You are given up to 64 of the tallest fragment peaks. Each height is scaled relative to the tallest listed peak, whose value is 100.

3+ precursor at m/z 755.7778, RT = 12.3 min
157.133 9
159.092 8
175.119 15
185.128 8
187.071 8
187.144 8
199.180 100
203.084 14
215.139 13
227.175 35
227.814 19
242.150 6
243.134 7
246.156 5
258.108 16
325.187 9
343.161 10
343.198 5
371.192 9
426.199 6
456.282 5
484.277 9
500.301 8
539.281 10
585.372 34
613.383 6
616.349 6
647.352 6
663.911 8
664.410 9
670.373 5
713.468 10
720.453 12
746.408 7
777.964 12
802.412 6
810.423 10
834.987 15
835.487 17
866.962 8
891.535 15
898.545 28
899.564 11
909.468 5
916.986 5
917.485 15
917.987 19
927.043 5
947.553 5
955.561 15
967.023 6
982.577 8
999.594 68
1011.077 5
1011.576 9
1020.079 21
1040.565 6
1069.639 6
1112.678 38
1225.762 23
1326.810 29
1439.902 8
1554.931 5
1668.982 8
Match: LIEGAINDLTLITGQKPIVTR
Est. probability: 99%
Mass error: +0.5 ppm | Intensity explained: 77%
Matched peaks:
157.133 9 internal AI-CO
159.092 8 n/a
175.119 15 y1
185.128 8 internal AI
187.071 8 internal EG
187.144 8 internal LT-CO
199.180 100 a2
203.084 14 n/a
215.139 13 internal LT
227.175 35 b2
227.814 19 n/a
242.150 6 internal GAI
243.134 7 internal IE
246.156 5 n/a
258.108 16 internal EGA
325.187 9 n/a
343.161 10 internal IND
343.198 5 n/a
371.192 9 internal IEGA
426.199 6 n/a
456.282 5 a5
484.277 9 b5
500.301 8 y9++
539.281 10 n/a
585.372 34 y5
613.383 6 y11++
616.349 6 n/a
647.352 6 n/a
663.911 8 y12++
664.410 9 y12++ isotope
670.373 5 n/a
713.468 10 y6
720.453 12 y13++
746.408 7 n/a
777.964 12 y14++
802.412 6 n/a
810.423 10 n/a
834.987 15 y15++
835.487 17 y15++ isotope
866.962 8 n/a
891.535 15 y16++
898.545 28 y8
899.564 11 n/a
909.468 5 n/a
916.986 5 n/a
917.485 15 n/a
917.987 19 n/a
927.043 5 y17++
947.553 5 n/a
955.561 15 y18++
967.023 6 n/a
982.577 8 y9-NH3
999.594 68 y9
1011.077 5 y19-H2O++
1011.576 9 y19-H2O++ isotope
1020.079 21 y19++
1040.565 6 b10
1069.639 6 n/a
1112.678 38 y10
1225.762 23 y11
1326.810 29 y12
1439.902 8 y13
1554.931 5 y14
1668.982 8 n/a

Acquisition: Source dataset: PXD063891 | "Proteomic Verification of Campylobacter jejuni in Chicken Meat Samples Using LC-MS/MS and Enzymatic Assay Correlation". Bacterial colonies isolated from retail chicken meat, screened with a chromogenic hippuricase assay for Campylobacter jejuni, were analysed by shotgun proteomics to verify species identity. Isolates with both positive and negative enzymatic results were included. The sample: material: bacterial colonies isolated from retail chicken meat; medium: selective agar, microaerobic, 37 °C; extract: whole-cell lysate, in-gel trypsin digest. The peptides come from proteins digested with trypsin. For these measurements the instrument was Orbitrap Exploris 240.